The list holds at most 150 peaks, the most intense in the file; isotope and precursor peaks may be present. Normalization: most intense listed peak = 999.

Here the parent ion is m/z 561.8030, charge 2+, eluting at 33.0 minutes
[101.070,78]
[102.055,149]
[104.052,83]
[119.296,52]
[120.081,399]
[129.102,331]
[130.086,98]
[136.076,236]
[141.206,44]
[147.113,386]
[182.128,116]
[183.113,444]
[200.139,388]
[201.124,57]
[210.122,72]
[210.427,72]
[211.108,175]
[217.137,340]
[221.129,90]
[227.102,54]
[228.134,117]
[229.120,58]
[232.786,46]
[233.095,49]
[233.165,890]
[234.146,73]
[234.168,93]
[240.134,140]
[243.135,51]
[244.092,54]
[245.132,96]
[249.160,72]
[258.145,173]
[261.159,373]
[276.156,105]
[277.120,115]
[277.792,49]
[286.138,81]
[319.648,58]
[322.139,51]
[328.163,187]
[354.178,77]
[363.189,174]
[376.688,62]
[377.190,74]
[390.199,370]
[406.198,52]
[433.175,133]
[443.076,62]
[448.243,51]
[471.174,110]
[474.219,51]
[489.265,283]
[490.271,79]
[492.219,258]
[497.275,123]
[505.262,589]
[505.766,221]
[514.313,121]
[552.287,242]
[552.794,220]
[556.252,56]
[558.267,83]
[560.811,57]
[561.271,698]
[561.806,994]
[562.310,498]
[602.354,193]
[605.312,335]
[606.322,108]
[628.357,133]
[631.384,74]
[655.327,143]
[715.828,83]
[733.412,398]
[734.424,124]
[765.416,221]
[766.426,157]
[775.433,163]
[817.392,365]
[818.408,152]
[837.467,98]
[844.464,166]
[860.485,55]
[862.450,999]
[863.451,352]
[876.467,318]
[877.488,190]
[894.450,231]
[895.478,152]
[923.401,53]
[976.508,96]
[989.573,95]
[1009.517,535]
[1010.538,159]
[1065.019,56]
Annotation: E immonium 102.055, F immonium 120.081, y1-H2O 129.102, y1-NH3 130.086, y1 147.113, a2 233.165, a2 M+1 234.168, int LE 243.135, y2-H2O 258.145, b2 261.159, y2 276.156, int FE 277.120, y3 363.189, b3 390.199, y4-H2O 474.219, y8++ 505.262, y8++ M+1 505.766, parent++ 561.806, parent++ M+1 562.310, y5 605.312, b5 631.384, y6 733.412, y7 862.450, y7 M+1 863.451, b8 976.508, y8 1009.517
Best hit: LFEKLESEK
Chance of being right: 0.99
Lower-ranked matches: -
PTMs: none
Formula: C51H83N11O17
Backbone bonds with an ion: 8 of 8
Measured neutral mass: 1121.591 Da

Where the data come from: organism=Homo sapiens. The digest was prepared with trypsin. Ions fragmented via HCD.